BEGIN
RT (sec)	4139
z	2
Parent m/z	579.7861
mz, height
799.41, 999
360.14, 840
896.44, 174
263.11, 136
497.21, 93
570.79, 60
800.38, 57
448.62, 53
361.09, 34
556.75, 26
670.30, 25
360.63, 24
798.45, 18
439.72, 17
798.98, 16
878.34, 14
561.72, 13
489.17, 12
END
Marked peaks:
263.11	y2
360.14	y3
489.17	y4
670.30	b3
799.41	b4
896.44	b5
878.34	b5-H2O
570.79	parent-H2O++
800.38	b4 isotope
Peptide matches:
  (tmtpro)-YSDEPPF - 0.99
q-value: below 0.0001
Observed mass: 1157.558 Da
Residues whose order the peaks leave open: Y1-D3, P6-F7

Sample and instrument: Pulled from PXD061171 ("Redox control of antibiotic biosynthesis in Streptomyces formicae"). The sample under study is from Streptomyces formicae. Digestion protease: trypsin. Fragmentation by CID; spectra measured on Orbitrap Eclipse. The fragment scans are low resolution (about ±0.5 m/z).